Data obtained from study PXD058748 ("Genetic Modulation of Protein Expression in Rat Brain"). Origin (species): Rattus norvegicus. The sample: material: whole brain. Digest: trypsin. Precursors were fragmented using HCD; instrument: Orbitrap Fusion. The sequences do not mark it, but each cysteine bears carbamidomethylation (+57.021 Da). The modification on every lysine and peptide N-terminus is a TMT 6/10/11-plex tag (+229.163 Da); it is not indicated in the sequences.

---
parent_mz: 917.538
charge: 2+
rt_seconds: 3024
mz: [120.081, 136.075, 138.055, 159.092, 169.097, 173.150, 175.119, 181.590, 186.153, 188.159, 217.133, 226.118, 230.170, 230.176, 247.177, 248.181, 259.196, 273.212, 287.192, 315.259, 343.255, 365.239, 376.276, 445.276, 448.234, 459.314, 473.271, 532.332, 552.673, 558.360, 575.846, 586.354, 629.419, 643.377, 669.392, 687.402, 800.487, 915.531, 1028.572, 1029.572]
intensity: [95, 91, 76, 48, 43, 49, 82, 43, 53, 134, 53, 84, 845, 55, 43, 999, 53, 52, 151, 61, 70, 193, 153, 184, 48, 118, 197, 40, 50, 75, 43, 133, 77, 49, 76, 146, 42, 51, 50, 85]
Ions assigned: 376.276 = y1, 287.192 = b1, 473.271 = b2, 586.354 = b3, 687.402 = b4, 800.487 = b5, 1028.572 = b7, 459.314 = y2-CH4SO, 629.419 = y4-CH4SO, 669.392 = b4-H2O, 259.196 = a1, 445.276 = a2, 558.360 = a3, 159.092 = immonium W, 230.170 = cleaved tag
Possible identities:
#1 GWLTINNIGIM[+15.9949]K (0.99)
Modified residues: oxidation on M11
Calculated monoisotopic mass: 1833.0588 Da
Share of listed intensity explained: 47%
Backbone bonds with an ion: 7 of 11
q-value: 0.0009
Protein: Dynamin-1 (Dnm1, P21575)
Location: 524-535
Measured neutral mass: 1833.061 Da